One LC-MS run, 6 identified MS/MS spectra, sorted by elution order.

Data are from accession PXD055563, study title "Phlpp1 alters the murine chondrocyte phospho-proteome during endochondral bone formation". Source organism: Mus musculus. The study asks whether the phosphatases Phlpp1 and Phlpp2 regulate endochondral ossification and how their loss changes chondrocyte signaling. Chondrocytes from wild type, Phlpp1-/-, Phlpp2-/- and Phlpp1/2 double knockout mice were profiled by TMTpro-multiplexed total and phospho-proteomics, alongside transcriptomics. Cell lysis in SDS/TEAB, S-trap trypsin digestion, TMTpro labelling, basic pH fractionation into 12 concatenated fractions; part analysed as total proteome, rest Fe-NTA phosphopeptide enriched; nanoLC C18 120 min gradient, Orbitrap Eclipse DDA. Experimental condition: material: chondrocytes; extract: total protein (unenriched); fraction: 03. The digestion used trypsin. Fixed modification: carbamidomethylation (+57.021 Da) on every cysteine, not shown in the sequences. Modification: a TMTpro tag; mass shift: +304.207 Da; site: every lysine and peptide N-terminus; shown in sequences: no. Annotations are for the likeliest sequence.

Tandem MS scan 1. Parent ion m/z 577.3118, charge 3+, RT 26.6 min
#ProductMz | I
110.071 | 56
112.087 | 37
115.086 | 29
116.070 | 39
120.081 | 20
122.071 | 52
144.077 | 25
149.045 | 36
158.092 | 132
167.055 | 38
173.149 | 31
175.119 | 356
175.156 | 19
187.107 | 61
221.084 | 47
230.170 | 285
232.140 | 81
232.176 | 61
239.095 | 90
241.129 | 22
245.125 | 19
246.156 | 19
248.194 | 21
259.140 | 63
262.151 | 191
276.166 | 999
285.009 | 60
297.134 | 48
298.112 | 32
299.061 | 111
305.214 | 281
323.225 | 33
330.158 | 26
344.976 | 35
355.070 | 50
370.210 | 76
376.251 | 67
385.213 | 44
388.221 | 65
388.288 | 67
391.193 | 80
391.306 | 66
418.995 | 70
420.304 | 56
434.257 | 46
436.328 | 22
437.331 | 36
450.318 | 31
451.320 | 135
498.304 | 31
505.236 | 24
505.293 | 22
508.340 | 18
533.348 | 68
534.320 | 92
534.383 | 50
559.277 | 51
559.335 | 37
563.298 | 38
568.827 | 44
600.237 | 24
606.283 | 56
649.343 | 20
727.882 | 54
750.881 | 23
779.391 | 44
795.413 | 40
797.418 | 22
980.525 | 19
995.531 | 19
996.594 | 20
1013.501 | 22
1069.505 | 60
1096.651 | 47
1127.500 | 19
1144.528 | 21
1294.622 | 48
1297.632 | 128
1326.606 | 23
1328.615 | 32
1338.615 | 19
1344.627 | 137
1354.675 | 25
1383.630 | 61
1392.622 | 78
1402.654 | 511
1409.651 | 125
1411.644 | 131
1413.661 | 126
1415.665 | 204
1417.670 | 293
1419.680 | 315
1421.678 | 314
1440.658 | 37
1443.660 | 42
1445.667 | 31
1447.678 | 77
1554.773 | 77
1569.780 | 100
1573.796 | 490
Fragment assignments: 175.119 y1 +R, 276.166 y2 +T, 391.193 y3 +D, 505.236 y4 +N, 606.283 y5 +T, 434.257 b1 +E, 563.298 b2 +E, 498.304 b3 2+ +K, 727.882 b7 2+, 158.092 y1-NH3, 259.140 y2-NH3, 112.087 imm(R-NH3), 305.214 tag ion
Likeliest peptide: EEKETNDTR [99%]
Formula: C59[13C]14H122N16[15N]4O27
Calculated monoisotopic mass: 1728.9139 Da
Protein: PDZ domain-containing protein 8 (Pdzd8, B9EJ80)
Protein positions: 1053-1061
Protein's organism: Mus musculus
Residues the ladder does not order: none

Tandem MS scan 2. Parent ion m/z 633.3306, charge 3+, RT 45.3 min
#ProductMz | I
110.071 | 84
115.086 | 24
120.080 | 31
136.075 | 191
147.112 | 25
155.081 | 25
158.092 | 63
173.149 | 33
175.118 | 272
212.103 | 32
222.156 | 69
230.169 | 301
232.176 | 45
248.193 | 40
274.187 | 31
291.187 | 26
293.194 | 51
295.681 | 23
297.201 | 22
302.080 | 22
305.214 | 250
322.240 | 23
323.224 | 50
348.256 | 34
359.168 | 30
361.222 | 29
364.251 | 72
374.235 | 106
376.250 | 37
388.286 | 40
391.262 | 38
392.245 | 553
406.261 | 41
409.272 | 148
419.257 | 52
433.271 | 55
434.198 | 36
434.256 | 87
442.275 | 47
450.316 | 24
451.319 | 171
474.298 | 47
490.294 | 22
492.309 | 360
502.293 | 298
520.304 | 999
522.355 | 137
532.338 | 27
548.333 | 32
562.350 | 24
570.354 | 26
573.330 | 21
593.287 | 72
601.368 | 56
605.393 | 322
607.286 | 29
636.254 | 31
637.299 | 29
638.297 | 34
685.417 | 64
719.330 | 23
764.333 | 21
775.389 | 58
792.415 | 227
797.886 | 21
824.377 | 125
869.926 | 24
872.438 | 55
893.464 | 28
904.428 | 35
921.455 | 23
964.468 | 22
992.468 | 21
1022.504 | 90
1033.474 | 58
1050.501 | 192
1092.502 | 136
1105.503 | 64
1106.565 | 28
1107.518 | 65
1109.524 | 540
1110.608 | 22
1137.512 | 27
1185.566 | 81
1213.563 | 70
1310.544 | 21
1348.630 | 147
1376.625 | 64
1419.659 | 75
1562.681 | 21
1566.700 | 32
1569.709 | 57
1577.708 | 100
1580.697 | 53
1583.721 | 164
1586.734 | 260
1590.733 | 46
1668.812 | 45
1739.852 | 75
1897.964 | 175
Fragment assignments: 451.319 y1 +K, 522.355 y2 +A, 685.417 y3 +Y, 1106.565 y6 +EEY, 434.256 b1 +E, 295.681 b2 2+ +R, 792.415 b4 +SD, 921.455 b5 +E, 1050.501 b6 +E, 1213.563 b7 +Y, 607.286 b7 2+, 1376.625 b8 +Y, 573.330 b2-NH3, 775.389 b4-NH3, 904.428 b5-NH3, 1033.474 b6-NH3, 406.261 a1, 893.464 a5, 1022.504 a6, 1185.566 a7, 1348.630 a8, 1897.964 p, 136.075 imm(Y), 305.214 tag ion
Likeliest peptide: ERSDEEYYAK [99%]
Formula: C71[13C]14H130N16[15N]4O28
Calculated monoisotopic mass: 1896.9715 Da
Protein: Transforming growth factor beta-2 proprotein (Tgfb2, P27090)
Protein positions: 92-101
Protein's organism: Mus musculus
Residues the ladder does not order: S3-D4

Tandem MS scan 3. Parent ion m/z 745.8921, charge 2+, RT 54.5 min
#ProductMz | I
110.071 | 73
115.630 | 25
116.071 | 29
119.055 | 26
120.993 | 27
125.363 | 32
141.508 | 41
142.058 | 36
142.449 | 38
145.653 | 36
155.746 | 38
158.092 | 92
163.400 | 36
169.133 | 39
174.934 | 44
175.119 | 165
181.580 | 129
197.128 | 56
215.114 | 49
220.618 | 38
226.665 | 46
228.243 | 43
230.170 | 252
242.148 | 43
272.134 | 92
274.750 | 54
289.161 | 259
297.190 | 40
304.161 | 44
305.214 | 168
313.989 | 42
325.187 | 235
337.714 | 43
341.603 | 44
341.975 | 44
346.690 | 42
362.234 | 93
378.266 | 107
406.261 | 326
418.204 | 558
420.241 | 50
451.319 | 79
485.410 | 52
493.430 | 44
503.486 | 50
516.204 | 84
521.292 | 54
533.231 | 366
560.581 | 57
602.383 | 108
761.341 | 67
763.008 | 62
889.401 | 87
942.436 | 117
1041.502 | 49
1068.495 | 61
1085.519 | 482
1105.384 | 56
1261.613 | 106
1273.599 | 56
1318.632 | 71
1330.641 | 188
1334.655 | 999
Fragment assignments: 175.119 y1 +R, 289.161 y3 +GG, 418.204 y4 +E, 533.231 y5 +D, 761.341 y7 +LD, 889.401 y8 +Q, 1085.519 y10 +PV, 406.261 b1 +T, 602.383 b3 +PV, 158.092 y1-NH3, 215.114 y2-NH3, 272.134 y3-NH3, 516.204 y5-NH3, 1068.495 y10-NH3, 378.266 a1, 169.133 int. PV-CO, 197.128 int. PV, 242.148 int. QL, 325.187 int. PVQ, 305.214 tag ion
Likeliest peptide: TPVQLDDEGGR [99%]
Formula: C56[13C]7H104N16[15N]2O23
Calculated monoisotopic mass: 1489.7697 Da
Protein: Inositol 1,4,5-trisphosphate-gated calcium channel ITPR2 (Itpr2, Q9Z329)
Protein positions: 1045-1055
Protein's organism: Mus musculus
Residues the ladder does not order: P2-V3, L5-D6

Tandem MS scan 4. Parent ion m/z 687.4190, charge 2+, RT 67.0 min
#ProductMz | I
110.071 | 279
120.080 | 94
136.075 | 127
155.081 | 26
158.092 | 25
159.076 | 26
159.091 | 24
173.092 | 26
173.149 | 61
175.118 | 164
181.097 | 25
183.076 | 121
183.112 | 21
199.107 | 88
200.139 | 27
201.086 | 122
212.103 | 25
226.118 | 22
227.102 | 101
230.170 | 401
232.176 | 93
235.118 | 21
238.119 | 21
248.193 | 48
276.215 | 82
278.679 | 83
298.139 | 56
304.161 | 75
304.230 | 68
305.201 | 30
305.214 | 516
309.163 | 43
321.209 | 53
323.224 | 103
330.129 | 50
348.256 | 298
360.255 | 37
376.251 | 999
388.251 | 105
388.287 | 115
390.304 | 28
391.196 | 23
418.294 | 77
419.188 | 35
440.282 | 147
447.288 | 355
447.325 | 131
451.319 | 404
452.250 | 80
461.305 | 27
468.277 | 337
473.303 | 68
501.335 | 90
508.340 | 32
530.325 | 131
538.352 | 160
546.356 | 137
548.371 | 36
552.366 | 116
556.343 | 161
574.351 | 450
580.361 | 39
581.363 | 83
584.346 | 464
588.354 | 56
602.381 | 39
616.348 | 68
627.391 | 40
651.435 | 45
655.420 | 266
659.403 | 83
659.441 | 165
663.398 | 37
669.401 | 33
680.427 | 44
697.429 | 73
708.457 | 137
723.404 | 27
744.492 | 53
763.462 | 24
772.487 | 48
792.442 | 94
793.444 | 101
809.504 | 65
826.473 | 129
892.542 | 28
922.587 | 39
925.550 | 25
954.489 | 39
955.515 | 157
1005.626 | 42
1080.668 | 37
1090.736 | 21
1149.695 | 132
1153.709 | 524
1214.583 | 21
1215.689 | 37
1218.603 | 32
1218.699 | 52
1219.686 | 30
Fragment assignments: 451.319 y1 +K, 538.352 y2 +S, 651.435 y3 +L, 708.457 y4 +G, 809.504 y5 +T, 922.587 y6 +I, 452.250 b1 +M[Oxidation], 723.404 b4 +ITG, 501.335 b2-CH4SO, 602.381 b3-CH4SO, 659.403 b4-CH4SO, 772.487 b5-CH4SO, 655.420 p-CH4SO 2+, 305.214 tag ion
Likeliest peptide: M[Oxidation]ITGLSK [90%]
Formula: C48[13C]14H110N10[15N]4O17S
Calculated monoisotopic mass: 1372.8245 Da
Protein: DNA replication licensing factor MCM2 (Mcm2, P97310)
Protein positions: 463-469
Protein's organism: Mus musculus
Residues the ladder does not order: none

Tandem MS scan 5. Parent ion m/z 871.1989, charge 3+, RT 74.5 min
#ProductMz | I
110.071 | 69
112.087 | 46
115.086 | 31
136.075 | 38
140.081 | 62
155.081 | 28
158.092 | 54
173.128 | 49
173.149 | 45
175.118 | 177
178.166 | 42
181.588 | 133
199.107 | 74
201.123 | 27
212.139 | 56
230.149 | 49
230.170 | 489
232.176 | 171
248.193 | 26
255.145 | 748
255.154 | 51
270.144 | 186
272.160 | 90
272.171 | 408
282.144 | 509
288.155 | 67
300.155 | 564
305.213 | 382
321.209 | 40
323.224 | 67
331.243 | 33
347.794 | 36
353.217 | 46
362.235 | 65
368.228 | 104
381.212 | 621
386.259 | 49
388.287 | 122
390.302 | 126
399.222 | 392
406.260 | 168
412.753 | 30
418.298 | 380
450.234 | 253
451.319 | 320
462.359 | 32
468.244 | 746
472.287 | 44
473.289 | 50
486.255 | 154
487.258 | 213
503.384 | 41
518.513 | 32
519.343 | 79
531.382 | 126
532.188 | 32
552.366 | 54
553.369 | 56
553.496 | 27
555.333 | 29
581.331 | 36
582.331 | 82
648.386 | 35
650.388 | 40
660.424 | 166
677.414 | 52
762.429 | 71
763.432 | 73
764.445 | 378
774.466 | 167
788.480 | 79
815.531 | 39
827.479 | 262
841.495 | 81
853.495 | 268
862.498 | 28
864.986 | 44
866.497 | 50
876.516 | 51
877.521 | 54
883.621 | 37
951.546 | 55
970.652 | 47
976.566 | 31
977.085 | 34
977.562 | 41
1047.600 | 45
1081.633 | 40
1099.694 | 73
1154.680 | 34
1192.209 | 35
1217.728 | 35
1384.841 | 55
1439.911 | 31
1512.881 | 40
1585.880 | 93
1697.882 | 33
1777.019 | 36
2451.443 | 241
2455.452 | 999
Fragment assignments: 451.319 y1 +K, 883.621 y2 +K, 970.652 y3 +S, 1099.694 y4 +E, 418.298 b1 +L, 531.382 b2 +L, 660.424 b3 +E, 788.480 b4 +Q, 951.546 b5 +Y, 1512.881 b7 +KE, 864.986 b9 2+ +ES, 390.302 a1, 503.384 a2, 136.075 imm(Y), 305.213 tag ion
Likeliest peptide: LLEQYKEESKK [90%]
Formula: C94[13C]28H203N19[15N]8O33
Calculated monoisotopic mass: 2610.5739 Da
Protein: Heterogeneous nuclear ribonucleoprotein U (Hnrnpu, Q8VEK3)
Protein positions: 641-651
Protein's organism: Mus musculus
Residues the ladder does not order: K6-E7

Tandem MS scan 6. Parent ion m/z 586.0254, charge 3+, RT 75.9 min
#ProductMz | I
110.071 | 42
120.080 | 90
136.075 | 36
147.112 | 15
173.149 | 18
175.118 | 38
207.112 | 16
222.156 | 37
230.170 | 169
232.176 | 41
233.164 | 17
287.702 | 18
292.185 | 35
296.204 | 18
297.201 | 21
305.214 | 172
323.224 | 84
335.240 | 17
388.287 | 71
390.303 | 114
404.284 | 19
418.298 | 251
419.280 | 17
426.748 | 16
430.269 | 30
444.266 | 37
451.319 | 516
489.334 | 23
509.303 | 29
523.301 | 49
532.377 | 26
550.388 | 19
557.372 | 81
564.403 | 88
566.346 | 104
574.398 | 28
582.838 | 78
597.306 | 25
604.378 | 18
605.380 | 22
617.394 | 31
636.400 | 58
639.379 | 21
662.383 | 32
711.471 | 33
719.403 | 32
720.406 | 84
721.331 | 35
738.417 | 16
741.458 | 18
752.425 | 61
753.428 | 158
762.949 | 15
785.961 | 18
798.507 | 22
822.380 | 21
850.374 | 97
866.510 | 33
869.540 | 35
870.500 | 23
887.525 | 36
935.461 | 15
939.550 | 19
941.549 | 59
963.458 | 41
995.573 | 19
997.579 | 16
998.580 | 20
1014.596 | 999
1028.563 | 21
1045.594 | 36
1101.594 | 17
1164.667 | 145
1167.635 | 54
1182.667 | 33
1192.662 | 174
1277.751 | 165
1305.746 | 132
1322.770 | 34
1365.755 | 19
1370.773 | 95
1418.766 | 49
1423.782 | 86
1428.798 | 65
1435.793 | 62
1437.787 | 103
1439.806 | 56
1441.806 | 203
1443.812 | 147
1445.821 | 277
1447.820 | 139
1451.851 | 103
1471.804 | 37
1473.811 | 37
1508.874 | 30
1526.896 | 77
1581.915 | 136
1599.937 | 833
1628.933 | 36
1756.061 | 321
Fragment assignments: 451.319 y1 +K, 564.403 y2 +L, 711.471 y3 +F, 798.507 y4 +S, 869.540 y5 +A, 998.580 y6 +E, 1182.667 y8 +PS, 418.298 b1 +L, 574.398 b2 +R, 287.702 b2 2+, 887.525 b5 +PSE, 444.266 b5 2+, 1045.594 b7 +AS, 523.301 b7 2+, 1192.662 b8 +F, 1305.746 b9 +L, 582.838 y8-H2O 2+, 557.372 b2-NH3, 741.458 b4-NH3, 870.500 b5-NH3, 1028.563 b7-NH3, 390.303 a1, 1164.667 a8, 1277.751 a9, 1756.061 p, 120.080 imm(F), 305.214 tag ion
Likeliest peptide: LRPSEASFLK [99%]
Formula: C68[13C]14H136N16[15N]4O21
Calculated monoisotopic mass: 1755.0540 Da
Protein: Utrophin (Utrn, E9Q6R7)
Protein positions: 2046-2055
Protein's organism: Mus musculus
Residues the ladder does not order: P3-S4